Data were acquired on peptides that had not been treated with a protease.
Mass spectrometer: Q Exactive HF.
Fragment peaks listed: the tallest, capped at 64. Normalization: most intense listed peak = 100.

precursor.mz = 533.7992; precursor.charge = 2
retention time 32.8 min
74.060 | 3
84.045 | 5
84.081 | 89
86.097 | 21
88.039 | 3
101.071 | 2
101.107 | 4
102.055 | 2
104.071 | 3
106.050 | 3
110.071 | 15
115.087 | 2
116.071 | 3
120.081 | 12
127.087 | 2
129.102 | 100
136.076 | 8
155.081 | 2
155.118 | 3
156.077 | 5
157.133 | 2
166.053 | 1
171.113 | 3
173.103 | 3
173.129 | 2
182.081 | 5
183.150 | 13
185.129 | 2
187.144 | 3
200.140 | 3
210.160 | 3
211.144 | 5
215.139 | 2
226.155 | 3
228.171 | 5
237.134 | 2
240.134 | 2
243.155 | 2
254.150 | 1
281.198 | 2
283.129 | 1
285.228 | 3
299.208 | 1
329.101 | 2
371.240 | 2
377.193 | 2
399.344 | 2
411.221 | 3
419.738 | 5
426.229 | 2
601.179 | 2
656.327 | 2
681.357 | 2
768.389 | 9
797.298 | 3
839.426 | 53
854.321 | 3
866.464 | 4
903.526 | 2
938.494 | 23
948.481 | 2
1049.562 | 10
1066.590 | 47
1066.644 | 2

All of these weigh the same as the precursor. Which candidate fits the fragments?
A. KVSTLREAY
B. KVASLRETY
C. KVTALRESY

Option B: KVASLRETY.

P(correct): 99%
Fragment assignments: 182.081 [y1]; 283.129 [y2]; 681.357 [y5]; 768.389 [y6]; 839.426 [y7]; 938.494 [y8]; 228.171 [b2]; 299.208 [b3]; 210.160 [b2-H2O]; 211.144 [b2-NH3]; 281.198 [b3-H2O]; 101.107 [a1]; 1066.590 [precursor]; 74.060 [imm T]; 84.045 [imm E-H2O]; 84.081 [imm K-NH3]; 86.097 [imm L/I]; 102.055 [imm E]; 136.076 [imm Y]